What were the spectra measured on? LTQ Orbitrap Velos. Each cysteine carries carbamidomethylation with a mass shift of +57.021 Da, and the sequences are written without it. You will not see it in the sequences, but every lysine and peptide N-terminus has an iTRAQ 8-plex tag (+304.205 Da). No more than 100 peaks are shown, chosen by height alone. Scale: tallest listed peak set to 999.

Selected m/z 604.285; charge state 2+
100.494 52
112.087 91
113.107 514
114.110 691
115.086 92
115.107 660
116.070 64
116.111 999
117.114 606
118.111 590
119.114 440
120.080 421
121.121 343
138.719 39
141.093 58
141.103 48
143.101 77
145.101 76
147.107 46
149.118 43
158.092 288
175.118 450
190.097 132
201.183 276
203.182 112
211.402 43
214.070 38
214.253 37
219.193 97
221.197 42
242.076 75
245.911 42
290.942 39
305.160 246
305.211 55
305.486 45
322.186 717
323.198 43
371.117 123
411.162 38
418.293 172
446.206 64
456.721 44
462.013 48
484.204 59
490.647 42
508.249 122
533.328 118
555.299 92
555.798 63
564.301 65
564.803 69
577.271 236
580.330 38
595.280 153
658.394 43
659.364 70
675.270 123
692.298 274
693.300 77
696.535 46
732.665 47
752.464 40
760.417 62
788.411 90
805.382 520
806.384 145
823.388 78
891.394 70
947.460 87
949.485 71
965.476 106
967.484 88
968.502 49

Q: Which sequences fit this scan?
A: LDS[+79.9663]GEFR (99%)

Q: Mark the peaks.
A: 112.087 (immonium R-NH3), 113.107 (reporter), 114.110 (reporter), 115.107 (reporter), 116.111 (reporter), 117.114 (reporter), 118.111 (reporter), 119.114 (reporter), 121.121 (reporter), 158.092 (y1-NH3), 175.118 (y1), 305.160 (y2-NH3), 305.211 (intact tag), 322.186 (y2), 418.293 (b1), 508.249 (y4), 533.328 (b2), 555.299 (prec-H3PO4++), 555.798 (prec-H3PO4++ iso1), 577.271 (y5-H3PO4), 595.280 (prec-H2O++), 659.364 (b4-H3PO4), 692.298 (y6-H3PO4), 693.300 (y6-H3PO4 iso1), 788.411 (b5-H3PO4)

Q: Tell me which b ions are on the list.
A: b1 and b2.

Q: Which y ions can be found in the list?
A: y1, y2 and y4.